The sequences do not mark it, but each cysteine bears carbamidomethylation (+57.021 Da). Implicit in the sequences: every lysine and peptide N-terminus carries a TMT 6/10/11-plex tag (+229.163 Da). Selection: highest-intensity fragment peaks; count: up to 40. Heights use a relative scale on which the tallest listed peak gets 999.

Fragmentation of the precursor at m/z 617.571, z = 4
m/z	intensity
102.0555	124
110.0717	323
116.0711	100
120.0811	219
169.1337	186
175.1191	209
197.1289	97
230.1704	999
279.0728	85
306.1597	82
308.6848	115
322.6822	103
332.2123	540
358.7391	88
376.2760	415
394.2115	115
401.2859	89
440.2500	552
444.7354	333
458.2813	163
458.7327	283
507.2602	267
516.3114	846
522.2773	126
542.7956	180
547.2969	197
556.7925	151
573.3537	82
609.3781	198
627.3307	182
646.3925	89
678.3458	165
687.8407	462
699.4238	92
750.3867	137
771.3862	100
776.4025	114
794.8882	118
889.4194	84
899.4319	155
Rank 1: EREE(+14.02)EPVFDVDSEMRK
Assignment confidence: 0.75
Not ruled out: EREEE(+14.02)PVFDVDSEMRK, 0.05
Precursor neutral mass: 2466.255 Da
Peak assignments for the leading candidate:
m/z 230.1704: cleaved tag
m/z 440.2500: y_5^2
m/z 332.2123: y_3^2
m/z 687.8407: b_9^2
m/z 376.2760: y_1
m/z 458.7327: b_5^2
m/z 507.2602: b_6^2
m/z 120.0811: imm. F
m/z 547.2969: y_7^2
m/z 169.1337: internal-PV-CO
m/z 627.3307: b_3-NH3
m/z 678.3458: y_9^2
m/z 899.4319: b_5-NH3
m/z 556.7925: b_7^2
m/z 102.0555: imm. E
m/z 794.8882: b_11^2
m/z 394.2115: b_4^2
m/z 776.4025: y_11^2
m/z 322.6822: b_3^2
m/z 197.1289: internal-PV
m/z 646.3925: y_3-NH3

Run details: Species of origin: Mus musculus. Recorded for this sample: strain: C57BL/6 background; material: tibialis anterior muscle; health: mixed: healthy and Duchenne muscular dystrophy models; multiplexed genotypes: wild type, mdx, mdx52 (3 mice each); fraction: IEF fraction 39. The protease here was trypsin. For these measurements the instrument was Q Exactive and fragmentation was done by HCD.